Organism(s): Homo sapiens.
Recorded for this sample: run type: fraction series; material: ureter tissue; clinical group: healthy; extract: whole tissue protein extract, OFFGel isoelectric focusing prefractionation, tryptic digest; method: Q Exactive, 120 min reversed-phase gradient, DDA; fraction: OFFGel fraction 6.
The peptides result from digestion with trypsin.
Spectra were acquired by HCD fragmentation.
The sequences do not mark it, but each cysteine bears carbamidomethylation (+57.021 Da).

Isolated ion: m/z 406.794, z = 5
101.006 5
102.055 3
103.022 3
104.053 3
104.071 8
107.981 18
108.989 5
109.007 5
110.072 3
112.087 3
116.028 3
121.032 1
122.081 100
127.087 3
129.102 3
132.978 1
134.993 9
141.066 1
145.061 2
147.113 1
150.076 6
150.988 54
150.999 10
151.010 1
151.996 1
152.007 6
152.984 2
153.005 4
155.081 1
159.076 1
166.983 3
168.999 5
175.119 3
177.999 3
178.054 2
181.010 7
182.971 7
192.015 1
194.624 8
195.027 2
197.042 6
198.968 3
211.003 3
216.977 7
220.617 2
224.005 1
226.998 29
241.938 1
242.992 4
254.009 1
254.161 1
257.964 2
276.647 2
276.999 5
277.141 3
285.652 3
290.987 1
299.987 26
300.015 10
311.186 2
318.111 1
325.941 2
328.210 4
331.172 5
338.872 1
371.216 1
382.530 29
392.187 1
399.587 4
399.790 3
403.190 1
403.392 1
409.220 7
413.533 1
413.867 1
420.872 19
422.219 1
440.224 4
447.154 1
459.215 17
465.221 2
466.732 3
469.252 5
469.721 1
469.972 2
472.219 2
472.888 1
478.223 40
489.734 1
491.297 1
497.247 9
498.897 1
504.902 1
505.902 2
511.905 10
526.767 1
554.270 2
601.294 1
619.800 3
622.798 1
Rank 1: GPRGETGDDGRDGVGSEGRR (99%)
Chemical formula: C77H128N32O33
Monoisotopic mass: 2028.9322 Da
Matched intensity: 28%
Bond coverage: 12 of 19
Organism: Homo sapiens
Precursor neutral mass: 2028.934 Da
Peak labels: [(102.055, "imm(E)"), (112.087, "imm(R-NH3)"), (127.087, "a2+"), (155.081, "b2+"), (175.119, "y1+"), (194.624, "y3++"), (311.186, "b3+"), (331.172, "y6++"), (371.216, "y3-NH3+"), (382.530, "y11+++"), (403.190, "precursor-H2O^5"), (403.392, "precursor-NH3^5"), (409.220, "y8++"), (420.872, "y12+++"), (440.224, "int PRGE"), (459.215, "y13+++"), (466.732, "y9++"), (469.252, "a5+"), (478.223, "y14+++"), (497.247, "b5+"), (511.905, "y15+++")]